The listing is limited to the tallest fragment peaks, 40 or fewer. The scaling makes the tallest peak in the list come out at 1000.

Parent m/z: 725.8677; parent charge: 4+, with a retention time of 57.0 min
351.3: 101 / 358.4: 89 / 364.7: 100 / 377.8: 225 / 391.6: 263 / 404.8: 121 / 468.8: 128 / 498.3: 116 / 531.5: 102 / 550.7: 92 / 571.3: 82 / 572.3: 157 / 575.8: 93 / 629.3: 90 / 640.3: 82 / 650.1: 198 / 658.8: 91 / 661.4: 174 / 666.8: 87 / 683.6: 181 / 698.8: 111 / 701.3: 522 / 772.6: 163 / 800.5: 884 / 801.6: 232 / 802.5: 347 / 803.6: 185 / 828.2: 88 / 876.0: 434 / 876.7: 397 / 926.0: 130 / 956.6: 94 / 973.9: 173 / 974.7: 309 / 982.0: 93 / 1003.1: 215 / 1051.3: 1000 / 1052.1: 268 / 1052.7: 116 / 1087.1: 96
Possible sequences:
1) SREVVGTAPGPVFMDSENLVQVRPC(+57.02)R | 0.90
Matched intensity: 47%
Backbone bonds with an ion: 5 of 25
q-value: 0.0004
Precursor neutral mass: 2899.442 Da
Order not shown by the fragments: S1-A8, P9-G10, P11-V12, M14-D15, S16-R26
Peak labels:
351.3: 101 = ? / 358.4: 89 = ? / 364.7: 100 = ? / 377.8: 225 = ? / 391.6: 263 = ? / 404.8: 121 = ? / 468.8: 128 = ? / 498.3: 116 = ? / 531.5: 102 = ? / 550.7: 92 = ? / 571.3: 82 = ? / 572.3: 157 = ? / 575.8: 93 = b12++ / 629.3: 90 = ? / 640.3: 82 = b13-H2O++ / 650.1: 198 = ? / 658.8: 91 = ? / 661.4: 174 = ? / 666.8: 87 = ? / 683.6: 181 = ? / 698.8: 111 = ? / 701.3: 522 = y18+++ / 772.6: 163 = b15++ / 800.5: 884 = b8+ / 801.6: 232 = b8+ 13C / 802.5: 347 = y13++ / 803.6: 185 = ? / 828.2: 88 = ? / 876.0: 434 = y14++ / 876.7: 397 = ? / 926.0: 130 = ? / 956.6: 94 = ? / 973.9: 173 = y16++ / 974.7: 309 = ? / 982.0: 93 = ? / 1003.1: 215 = ? / 1051.3: 1000 = y18++ / 1052.1: 268 = ? / 1052.7: 116 = ? / 1087.1: 96 = ?

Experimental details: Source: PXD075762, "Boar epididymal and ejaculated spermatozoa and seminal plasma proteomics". The sample is from Sus scrofa domesticus. Recorded for this sample: strain: Pietrain; material: epididymal spermatozoa; health: mature fertile; fraction: gel band 18; extract: SDS extraction, SDS-PAGE in-gel tryptic digest. The proteins were cleaved with trypsin. Instrument and fragmentation method: LTQ Orbitrap Velos, CID. Fragments were measured at unit resolution, so match them within 0.5 m/z.